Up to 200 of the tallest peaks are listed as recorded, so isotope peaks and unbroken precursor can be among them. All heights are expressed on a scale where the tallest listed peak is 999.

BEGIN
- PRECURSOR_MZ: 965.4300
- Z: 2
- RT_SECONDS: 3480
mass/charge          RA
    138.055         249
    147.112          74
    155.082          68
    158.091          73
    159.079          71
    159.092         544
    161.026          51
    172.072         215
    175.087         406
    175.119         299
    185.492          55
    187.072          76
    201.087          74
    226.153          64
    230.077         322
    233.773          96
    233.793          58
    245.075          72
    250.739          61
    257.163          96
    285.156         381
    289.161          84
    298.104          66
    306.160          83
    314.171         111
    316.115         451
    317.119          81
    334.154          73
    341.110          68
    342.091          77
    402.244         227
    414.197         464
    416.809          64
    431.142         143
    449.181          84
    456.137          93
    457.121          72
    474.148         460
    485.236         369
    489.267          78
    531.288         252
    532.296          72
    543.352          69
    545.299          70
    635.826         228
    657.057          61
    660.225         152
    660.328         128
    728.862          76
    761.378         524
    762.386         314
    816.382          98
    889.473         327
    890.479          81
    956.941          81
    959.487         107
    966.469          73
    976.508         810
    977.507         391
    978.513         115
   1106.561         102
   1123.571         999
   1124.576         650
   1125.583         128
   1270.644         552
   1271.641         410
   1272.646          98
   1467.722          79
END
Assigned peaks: 175.12 [y1], 289.16 [y2], 402.24 [y3], 531.29 [y4], 660.33 [y5], 761.38 [y6], 889.47 [y7], 976.51 [y8], 1123.57 [y9], 1270.64 [y10], 635.83 [y10++], 728.86 [y11++], 230.08 [b2], 474.15 [b4], 660.23 [b5], 158.09 [y1-NH3], 959.49 [y8-NH3], 341.11 [b3-H2O], 456.14 [b4-H2O], 201.09 [internal AE], 245.08 [internal ED], 298.10 [internal AED-H2O], 306.16 [internal WF-CO], 316.12 [internal AED], 334.15 [internal WF], 449.18 [internal DWF], 159.09 [W immonium], 317.12 [internal AED 13C], 532.30 [y4 13C], 762.39 [y6 13C], 890.48 [y7 13C], 977.51 [y8 13C], 978.51 [y8 13C2], 1124.58 [y9 13C], 1125.58 [y9 13C2], 1271.64 [y10 13C], 1272.65 [y10 13C2]
Candidates, best first: {"[Carbamyl]-DAEDWFFSKTEELNR": 0.99}
Precursor error: -4.5 ppm
Intensity explained: 70%
Bond coverage: 12 of 14
From protein: Keratin, type I cytoskeletal 17 (KRT17, Q04695)
Location: 270-284
Species: Homo sapiens
Measured neutral mass: 1928.845 Da
Order not shown by the fragments: D1-A2, E3-D4

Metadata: Source organism: Homo sapiens. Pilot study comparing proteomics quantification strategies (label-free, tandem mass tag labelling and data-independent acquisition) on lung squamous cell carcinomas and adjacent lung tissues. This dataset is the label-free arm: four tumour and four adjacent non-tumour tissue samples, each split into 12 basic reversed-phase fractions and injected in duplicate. The sample: material: lung tissue; clinical group: lung squamous cell carcinoma tumor; method: label-free LC-MS/MS, Q Exactive, basic reversed-phase fractionation; fraction: bRPLC fraction 01. Protease used: trypsin. Note that fragmentation was by HCD.